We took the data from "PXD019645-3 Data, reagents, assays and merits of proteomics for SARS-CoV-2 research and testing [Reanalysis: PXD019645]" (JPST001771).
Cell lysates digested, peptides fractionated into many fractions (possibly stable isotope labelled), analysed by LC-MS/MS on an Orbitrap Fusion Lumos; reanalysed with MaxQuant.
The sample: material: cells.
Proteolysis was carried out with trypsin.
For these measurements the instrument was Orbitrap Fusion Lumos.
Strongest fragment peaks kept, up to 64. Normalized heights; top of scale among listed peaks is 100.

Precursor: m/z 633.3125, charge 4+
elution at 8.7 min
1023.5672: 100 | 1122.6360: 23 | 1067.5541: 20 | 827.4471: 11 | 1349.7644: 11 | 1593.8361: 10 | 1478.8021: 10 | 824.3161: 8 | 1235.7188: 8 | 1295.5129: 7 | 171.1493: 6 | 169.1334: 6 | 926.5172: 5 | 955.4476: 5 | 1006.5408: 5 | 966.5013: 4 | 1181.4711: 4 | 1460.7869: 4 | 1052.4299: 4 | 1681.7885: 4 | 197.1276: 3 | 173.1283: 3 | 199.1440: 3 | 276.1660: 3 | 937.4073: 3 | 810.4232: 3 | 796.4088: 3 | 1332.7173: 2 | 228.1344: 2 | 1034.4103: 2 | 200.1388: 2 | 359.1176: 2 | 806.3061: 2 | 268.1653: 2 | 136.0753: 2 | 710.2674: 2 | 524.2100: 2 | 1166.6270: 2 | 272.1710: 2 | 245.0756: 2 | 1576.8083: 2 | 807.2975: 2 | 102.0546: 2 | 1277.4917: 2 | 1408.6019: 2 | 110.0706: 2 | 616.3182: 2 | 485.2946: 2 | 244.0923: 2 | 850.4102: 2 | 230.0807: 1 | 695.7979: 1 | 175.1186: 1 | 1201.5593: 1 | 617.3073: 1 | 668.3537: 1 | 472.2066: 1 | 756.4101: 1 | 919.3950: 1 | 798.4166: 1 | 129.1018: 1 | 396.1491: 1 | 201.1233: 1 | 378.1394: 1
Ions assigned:
mz,ion
175.12,y1 +R
272.17,y2 +P
485.29,y4 +GR
756.41,y7 +AAE
827.45,y8 +A
926.52,y9 +V
1023.57,y10 +P
1122.64,y11 +V
1235.72,y12 +L
1349.76,y13 +N
1478.80,y14 +E
1593.84,y15 +D
396.15,b3 +EEH
524.21,b4 +Q
710.27,b6 +GE
824.32,b7 +N
937.41,b8 +L
1052.43,b9 +D
1181.47,b10 +E
1295.51,b11 +N
1408.60,b12 +L
668.35,y6-NH3
810.42,y8-NH3
1006.54,y10-NH3
1460.79,y14-H2O
1576.81,y15-NH3
966.50,y18-H2O 2+
378.14,b3-H2O
806.31,b7-H2O
807.30,b7-NH3
919.40,b8-H2O
1034.41,b9-H2O
1277.49,b11-H2O
695.80,b12-H2O 2+
102.05,a1
169.13,internal VP-CO
197.13,internal VP
200.14,internal NL-CO
228.13,internal NL
244.09,internal EN
245.08,internal DE
268.17,internal PVA
359.12,internal DEN
472.21,internal ENLD
110.07,immonium H
What it could be: {"EEHQGENLDENLVPVAAAEGRPR": "99%"}
Molecular formula: C105H168N34O39
Calculated mass: 2529.2208 Da
Precursor error: +0.0 ppm
Intensity explained: 81%
Backbone bonds with an ion: 16 of 22
Precursor neutral mass: 2529.221 Da
Order not shown by the fragments: E1-H3, G5-E6, A17-E19, G20-R21